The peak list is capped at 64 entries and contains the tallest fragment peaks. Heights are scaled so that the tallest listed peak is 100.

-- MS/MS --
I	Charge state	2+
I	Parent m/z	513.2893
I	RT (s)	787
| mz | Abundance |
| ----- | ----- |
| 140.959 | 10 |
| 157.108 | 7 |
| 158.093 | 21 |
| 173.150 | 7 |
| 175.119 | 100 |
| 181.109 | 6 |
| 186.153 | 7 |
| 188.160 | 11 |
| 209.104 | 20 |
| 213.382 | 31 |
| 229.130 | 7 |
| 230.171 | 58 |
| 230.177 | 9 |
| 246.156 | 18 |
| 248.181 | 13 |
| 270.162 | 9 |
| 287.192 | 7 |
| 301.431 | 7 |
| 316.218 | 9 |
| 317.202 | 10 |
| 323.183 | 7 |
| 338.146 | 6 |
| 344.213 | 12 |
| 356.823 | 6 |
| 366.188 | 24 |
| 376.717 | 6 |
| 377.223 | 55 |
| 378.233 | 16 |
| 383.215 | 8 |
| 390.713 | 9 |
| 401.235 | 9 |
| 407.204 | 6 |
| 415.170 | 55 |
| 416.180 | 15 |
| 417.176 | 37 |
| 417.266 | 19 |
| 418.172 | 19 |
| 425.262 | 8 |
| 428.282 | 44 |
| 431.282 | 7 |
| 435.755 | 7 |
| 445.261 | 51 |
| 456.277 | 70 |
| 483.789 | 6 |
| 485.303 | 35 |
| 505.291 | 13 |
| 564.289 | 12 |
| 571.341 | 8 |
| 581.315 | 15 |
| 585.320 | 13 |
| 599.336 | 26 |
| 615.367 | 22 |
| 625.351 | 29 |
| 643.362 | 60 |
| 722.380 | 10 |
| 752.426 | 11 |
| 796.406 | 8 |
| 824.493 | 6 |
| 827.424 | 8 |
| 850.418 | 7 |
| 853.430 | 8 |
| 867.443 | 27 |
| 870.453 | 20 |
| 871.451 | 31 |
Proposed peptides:
- (+229.16)-GGTPTHAR (99%)
PTMs: a TMT 6/10/11-plex tag on the N-terminus; Calculated mass: 1024.5617 Da; Error: +2.3 ppm; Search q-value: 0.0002; Taxon: Mus musculus; Precursor neutral mass: 1024.564 Da
Interpreted peaks: y1-H2O (157.108) | y1-NH3 (158.093) | y1 (175.119) | y2-NH3 (229.130) | tag ion (230.171) | y2 (246.156) | b1 (287.192) | a2 (316.218) | b2 (344.213) | y3-NH3 (366.188) | y3 (383.215) | b6^2+ (390.713) | int. PTHA (407.204) | a3 (417.266) | b3 (445.261) | y5-NH3 (564.289) | y5 (581.315) | a5 (615.367) | b5-H2O (625.351) | b5 (643.362)

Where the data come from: organism=Mus musculus. Sample conditions: run type: fraction series; material: hippocampus; time: 12 months of age; extract: RIPA-insoluble fraction (8 M urea, 2% SDS); tmt mix: wild type and N40K transgenic; fraction: 25. Protease used: trypsin. Precursors were fragmented using HCD; instrument: Q Exactive HF.